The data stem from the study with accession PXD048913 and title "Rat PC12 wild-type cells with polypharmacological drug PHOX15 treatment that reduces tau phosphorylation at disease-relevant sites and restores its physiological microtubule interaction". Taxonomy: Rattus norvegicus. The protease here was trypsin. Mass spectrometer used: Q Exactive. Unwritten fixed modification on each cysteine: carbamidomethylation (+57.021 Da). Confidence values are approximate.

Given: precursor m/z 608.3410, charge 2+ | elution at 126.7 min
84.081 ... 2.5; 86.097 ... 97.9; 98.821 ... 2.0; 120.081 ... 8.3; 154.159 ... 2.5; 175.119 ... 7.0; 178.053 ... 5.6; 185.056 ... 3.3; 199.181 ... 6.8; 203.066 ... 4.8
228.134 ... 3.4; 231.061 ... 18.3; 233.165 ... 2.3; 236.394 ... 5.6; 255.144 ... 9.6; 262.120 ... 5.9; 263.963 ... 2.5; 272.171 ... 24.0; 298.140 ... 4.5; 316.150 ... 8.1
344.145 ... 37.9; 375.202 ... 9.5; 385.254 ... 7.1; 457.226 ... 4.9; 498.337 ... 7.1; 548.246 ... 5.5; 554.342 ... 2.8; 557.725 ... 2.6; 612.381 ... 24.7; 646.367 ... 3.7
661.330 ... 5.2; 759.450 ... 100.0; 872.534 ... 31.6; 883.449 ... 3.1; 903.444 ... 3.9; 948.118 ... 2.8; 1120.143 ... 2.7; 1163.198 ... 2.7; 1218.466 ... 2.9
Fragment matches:
- immonium L/I, 86.10
- immonium F, 120.08
- y1, 175.12
- a2, 203.07
- internal-NI, 228.13
- b2, 231.06
- y2-NH3, 255.14
- internal-FN, 262.12
- y2, 272.17
- a3, 316.15
- b3, 344.15
- internal-IFN, 375.20
- y3, 385.25
- b4, 457.23
- y4, 498.34
- y5, 612.38
- y6, 759.45
- y7, 872.53
Candidate sequences:
1. DDLIFNIIPR | almost certain
Molecular formula: C56H90N14O16
Calculated monoisotopic mass: 1214.6659 Da
Precursor mass error: +1.3 ppm
Intensity explained: 84%
Order not shown by the fragments: none